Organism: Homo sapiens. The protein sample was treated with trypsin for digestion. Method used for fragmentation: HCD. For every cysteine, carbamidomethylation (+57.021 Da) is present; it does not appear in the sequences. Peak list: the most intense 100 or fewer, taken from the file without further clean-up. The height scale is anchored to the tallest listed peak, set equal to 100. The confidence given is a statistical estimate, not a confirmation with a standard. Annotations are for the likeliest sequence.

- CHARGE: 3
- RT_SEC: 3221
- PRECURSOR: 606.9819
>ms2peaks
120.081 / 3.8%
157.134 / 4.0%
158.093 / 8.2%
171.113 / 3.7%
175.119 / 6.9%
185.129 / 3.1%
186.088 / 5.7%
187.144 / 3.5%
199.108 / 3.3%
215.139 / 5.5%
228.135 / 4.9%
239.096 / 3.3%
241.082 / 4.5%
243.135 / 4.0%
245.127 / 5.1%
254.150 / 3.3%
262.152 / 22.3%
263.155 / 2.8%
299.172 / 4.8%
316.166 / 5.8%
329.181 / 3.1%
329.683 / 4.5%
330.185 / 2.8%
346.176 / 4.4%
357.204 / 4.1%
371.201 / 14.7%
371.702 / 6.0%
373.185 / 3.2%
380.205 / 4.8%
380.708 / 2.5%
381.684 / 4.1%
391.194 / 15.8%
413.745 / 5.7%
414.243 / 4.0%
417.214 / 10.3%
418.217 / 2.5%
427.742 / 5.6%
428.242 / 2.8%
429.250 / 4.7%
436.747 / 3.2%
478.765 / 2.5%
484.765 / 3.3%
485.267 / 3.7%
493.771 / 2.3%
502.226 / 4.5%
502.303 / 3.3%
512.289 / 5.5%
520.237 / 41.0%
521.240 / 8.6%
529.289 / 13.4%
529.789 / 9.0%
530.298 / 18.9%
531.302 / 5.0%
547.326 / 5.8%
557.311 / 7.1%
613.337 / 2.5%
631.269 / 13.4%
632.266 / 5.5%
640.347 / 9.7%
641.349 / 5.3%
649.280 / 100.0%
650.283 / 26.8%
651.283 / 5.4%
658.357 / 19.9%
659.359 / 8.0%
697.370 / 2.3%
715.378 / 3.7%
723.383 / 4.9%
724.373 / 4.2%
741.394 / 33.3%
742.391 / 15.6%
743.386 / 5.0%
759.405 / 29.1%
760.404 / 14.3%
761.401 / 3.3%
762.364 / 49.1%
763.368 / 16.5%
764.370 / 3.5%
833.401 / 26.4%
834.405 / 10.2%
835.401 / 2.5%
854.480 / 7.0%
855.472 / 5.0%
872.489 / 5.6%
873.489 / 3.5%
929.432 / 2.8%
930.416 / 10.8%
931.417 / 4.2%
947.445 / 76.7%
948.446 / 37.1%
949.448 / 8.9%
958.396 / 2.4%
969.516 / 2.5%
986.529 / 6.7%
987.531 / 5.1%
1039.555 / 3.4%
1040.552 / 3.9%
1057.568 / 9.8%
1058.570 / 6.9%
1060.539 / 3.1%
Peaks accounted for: 175.12 -> y1, 262.15 -> y2, 391.19 -> y3, 520.24 -> y4, 649.28 -> y5, 762.36 -> y6, 381.68 -> y6++, 833.40 -> y7, 947.45 -> y8, 199.11 -> b2, 346.18 -> b3, 417.21 -> b4, 530.30 -> b5, 658.36 -> b6, 759.41 -> b7, 872.49 -> b8, 986.53 -> b9, 1057.57 -> b10, 158.09 -> y1-NH3, 245.13 -> y2-NH3, 373.19 -> y3-H2O, 502.23 -> y4-H2O, 631.27 -> y5-H2O, 929.43 -> y8-H2O, 930.42 -> y8-NH3, 512.29 -> b5-H2O, 640.35 -> b6-H2O, 741.39 -> b7-H2O, 854.48 -> b8-H2O, 1039.56 -> b10-H2O, 1040.55 -> b10-NH3, 171.11 -> a2, 502.30 -> a5, 157.13 -> int AL-CO, 185.13 -> int AL, 186.09 -> int NA, 187.14 -> int TI-CO, 215.14 -> int TI, 228.14 -> int IN, 243.14 -> int LE, 299.17 -> int INA, 316.17 -> int PFA, 329.18 -> int TIN, 429.25 -> int PFAL, 557.31 -> int PFALQ, 120.08 -> imm(F), 263.16 -> y2 isotope, 418.22 -> b4 isotope, 521.24 -> y4 isotope, 531.30 -> b5 isotope, 641.35 -> b6-H2O isotope, 650.28 -> y5 isotope, 651.28 -> y5 2nd isotope, 659.36 -> b6 isotope, 742.39 -> b7-H2O isotope, 760.40 -> b7 isotope, 761.40 -> b7 2nd isotope, 763.37 -> y6 isotope, 764.37 -> y6 2nd isotope, 834.41 -> y7 isotope, 835.40 -> y7 2nd isotope, 873.49 -> b8 isotope, 931.42 -> y8-NH3 isotope, 948.45 -> y8 isotope, 949.45 -> y8 2nd isotope, 987.53 -> b9 isotope, 1058.57 -> b10 isotope
Top hit: TPFALQTINALEEESR
Assignment confidence: very high, 98%
Formula: C79H127N21O28; Theoretical neutral mass: 1817.9159 Da; Share of listed intensity explained: 84%; Protein's organism: Homo sapiens; Measured neutral mass: 1817.924 Da